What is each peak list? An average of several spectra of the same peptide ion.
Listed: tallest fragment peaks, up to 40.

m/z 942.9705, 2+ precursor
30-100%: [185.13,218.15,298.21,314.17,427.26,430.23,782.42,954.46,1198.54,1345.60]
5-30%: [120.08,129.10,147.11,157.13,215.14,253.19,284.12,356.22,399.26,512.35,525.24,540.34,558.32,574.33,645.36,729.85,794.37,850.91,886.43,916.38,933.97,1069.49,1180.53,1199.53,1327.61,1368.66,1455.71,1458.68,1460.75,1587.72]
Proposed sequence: IAIELFEDGDHSKPDAK (99%)
Modified residues: none; Share of listed intensity explained: 90%
Annotation: 120.08 is imm(F) | 129.10 is y1-H2O+ | 147.11 is y1+ | 157.13 is a2+ | 185.13 is b2+ | 218.15 is y2+ | 284.12 is int PDA | 298.21 is b3+ | 314.17 is int AIE | 356.22 is int IEL | 399.26 is a4+ | 427.26 is b4+ | 430.23 is y4+ | 512.35 is a5+ | 540.34 is b5+ | 558.32 is y5+ | 645.36 is y6+ | 729.85 is y13++ | 782.42 is y7+ | 794.37 is y14++ | 850.91 is y15++ | 886.43 is y16++ | 933.97 is precursor-H2O++ | 954.46 is y9+ | 1069.49 is y10+ | 1180.53 is y11-H2O+ | 1198.54 is y11+ | 1199.53 is y11+ iso1 | 1327.61 is b12+ | 1345.60 is y12+ | 1455.71 is b13+ | 1458.68 is y13+ | 1587.72 is y14+

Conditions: Sample origin: Escherichia coli. Fragmented by HCD.